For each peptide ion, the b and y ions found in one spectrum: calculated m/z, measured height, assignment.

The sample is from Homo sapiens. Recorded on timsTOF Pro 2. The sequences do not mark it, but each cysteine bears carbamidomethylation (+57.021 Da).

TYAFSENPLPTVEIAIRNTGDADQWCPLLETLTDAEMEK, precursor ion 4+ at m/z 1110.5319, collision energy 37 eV
336.155 57 b3
361.655 6 y6++
407.196 78 y3
536.238 38 y4
570.256 68 b5
640.308 99 y11++
722.303 41 y6
745.376 73 y13++
813.341 64 b7
823.350 51 y7
825.392 54 y14++
918.431 92 y15++
936.434 41 y8
952.002 81 b17++
1023.478 53 b9
1037.482 6 y9
1075.493 62 y18++
1145.571 51 b21++
1166.525 44 y10
1221.579 86 b11
1279.609 28 y11
1302.632 88 b24++
1395.672 100 b25++
1475.688 30 b26++
1489.745 44 y13

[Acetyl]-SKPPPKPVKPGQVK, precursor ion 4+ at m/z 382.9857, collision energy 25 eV
246.181 52 y2
264.661 91 y5++
355.198 67 b3
374.240 55 y3
426.769 100 y8++
431.261 73 y4
452.250 55 b4
490.816 66 y9++
528.314 97 y5
539.343 43 y10++
587.869 81 y11++
636.395 52 y12++
656.409 52 y6
677.398 38 b6
755.477 69 y7
852.530 40 y8
873.519 38 b8
980.625 77 y9
1077.678 50 y10
1174.731 6 y11

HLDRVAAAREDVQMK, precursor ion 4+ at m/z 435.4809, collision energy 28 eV
278.153 83 y2
366.177 57 b3
417.733 99 b8++
505.280 83 y4
609.319 91 y11++
617.818 100 b11++
621.347 18 b5
667.352 64 b12++
687.370 84 y12++
692.384 61 b6
731.381 70 b13++
763.421 64 b7
834.458 57 b8

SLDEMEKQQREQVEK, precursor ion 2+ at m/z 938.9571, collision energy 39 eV
445.193 100 b4
503.282 88 y4
916.485 58 y7
1044.543 56 y8
1172.638 58 y9

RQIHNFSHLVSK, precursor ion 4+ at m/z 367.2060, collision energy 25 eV
234.145 63 y2
325.180 100 b5++
333.213 67 y3
335.698 70 y6++
398.251 69 b3
398.714 45 b6++
442.230 74 b7++
446.297 18 y4
466.253 58 y8++
510.760 70 b8++
535.310 57 b4
583.356 56 y5
649.353 24 b5
655.354 62 y11++
796.421 48 b6
817.457 28 y7
883.453 23 b7
931.500 38 y8

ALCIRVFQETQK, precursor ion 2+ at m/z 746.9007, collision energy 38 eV
376.219 82 y3
633.320 68 y5
713.413 80 b6
780.389 77 y6
860.481 27 b7
879.457 28 y7
988.540 100 b8
1035.558 77 y8
1117.582 52 b9
1218.630 9 b10
1308.673 64 y10
1346.688 73 b11

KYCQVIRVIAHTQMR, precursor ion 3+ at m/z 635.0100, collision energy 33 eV
292.166 16 b2
372.185 53 y6++
535.266 24 y4
556.311 68 y9++
580.834 36 b9++
612.853 28 y10++
662.388 42 y11++
672.325 16 y5
726.417 28 y12++
743.362 13 y6
806.432 100 y13++
887.964 47 y14++
1231.698 21 b10

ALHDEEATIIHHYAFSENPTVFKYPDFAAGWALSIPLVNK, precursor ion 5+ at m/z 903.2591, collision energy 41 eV
360.224 27 y3
442.284 25 y8++
473.308 36 y4
570.361 100 y5
570.842 54 y10++
599.353 38 y11++
683.445 61 y6
684.339 8 b12++
766.337 18 b7
770.477 32 y7
801.438 15 y15++
874.923 20 b15++
883.561 48 y8
931.496 45 y17++
954.598 30 y9
982.961 23 b17++
995.543 28 y18++
1039.982 54 b18++
1093.552 40 b10
1188.566 28 b21++
1197.699 8 y11
1262.101 21 b22++
1268.736 15 y12
1326.148 23 b23++

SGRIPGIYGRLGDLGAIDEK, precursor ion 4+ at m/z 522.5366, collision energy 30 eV
276.155 21 y2
284.664 33 b6++
301.162 27 b3
341.206 8 b7++
391.182 20 y3
414.246 14 b4
504.266 40 y4
511.299 14 b5
529.299 20 b10++
568.320 100 b6
575.304 22 y5
593.825 24 y11++
614.352 26 b12++
622.336 41 y12++
632.325 41 y6
671.865 63 b13++
681.404 78 b7
703.867 40 y13++
728.407 22 b14++
745.409 18 y7
756.918 35 b15++
760.409 21 y14++
788.920 36 y15++
792.436 25 b16++
837.446 30 y16++
844.468 19 b8
860.436 20 y8
906.492 7 b18++

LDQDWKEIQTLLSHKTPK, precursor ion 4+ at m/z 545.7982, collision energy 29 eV
229.118 65 b2
244.166 42 y2
305.687 47 y5++
345.213 40 y3
349.203 12 y6++
357.177 42 b3
405.745 42 y7++
458.214 15 b7++
462.287 51 y8++
472.204 39 b4
473.308 32 y4
512.811 11 y9++
514.756 42 b8++
576.840 29 y10++
578.785 44 b9++
610.367 46 y5
629.309 34 b10++
633.382 70 y11++
658.283 24 b5
697.399 51 y6
697.904 55 y12++
761.951 42 y13++
810.483 100 y7
854.991 24 y14++
912.504 51 y15++
915.421 50 b7
923.567 64 y8
969.010 51 b16++
1024.615 30 y9
1028.505 45 b8
1152.674 20 y10
1257.611 13 b10
1265.758 22 y11
1394.800 8 y12